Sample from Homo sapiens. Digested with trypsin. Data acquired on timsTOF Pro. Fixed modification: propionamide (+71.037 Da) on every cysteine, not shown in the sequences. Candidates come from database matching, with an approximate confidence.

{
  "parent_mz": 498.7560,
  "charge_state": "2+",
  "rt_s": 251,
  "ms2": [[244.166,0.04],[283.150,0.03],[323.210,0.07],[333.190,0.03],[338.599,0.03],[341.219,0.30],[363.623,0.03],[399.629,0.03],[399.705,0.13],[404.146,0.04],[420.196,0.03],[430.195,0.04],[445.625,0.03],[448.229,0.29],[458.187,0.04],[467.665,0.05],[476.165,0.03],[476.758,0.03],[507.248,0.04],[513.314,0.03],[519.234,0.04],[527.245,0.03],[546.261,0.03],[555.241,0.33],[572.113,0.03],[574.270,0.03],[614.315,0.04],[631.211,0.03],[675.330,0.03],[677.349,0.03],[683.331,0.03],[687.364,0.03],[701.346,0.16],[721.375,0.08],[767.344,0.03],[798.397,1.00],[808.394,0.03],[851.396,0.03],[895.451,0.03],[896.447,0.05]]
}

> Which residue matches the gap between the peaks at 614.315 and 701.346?
The separation is 87.031, consistent with serine (S) at residue mass 87.032.

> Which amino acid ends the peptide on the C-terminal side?
Lysine, i.e. K.

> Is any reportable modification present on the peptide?
The answer is no.

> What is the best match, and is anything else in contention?
1) TPPSSGEPPK	99%

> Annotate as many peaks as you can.
y2 (244.166), y3-H2O (323.210), y3 (341.219), y8++ (399.705), y9++ (448.229), internal PSSGE (458.187), b6 (527.245), internal PPSSGE (555.241), y6 (614.315), y7-H2O (683.331), y7 (701.346), y8 (798.397), y9 (895.451)

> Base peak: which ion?
The peak at m/z 798.397 is assigned to y8, which represents the last 8 residues (PSSGEPPK), charge 1+.

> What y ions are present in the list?
y2, y3, y6, y7, y8 and y9.

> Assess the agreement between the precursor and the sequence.
Calculated m/z: 498.7535; error: +5.1 ppm.

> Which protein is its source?
Microtubule-associated protein tau (MAPT, P10636), residues 498 to 507.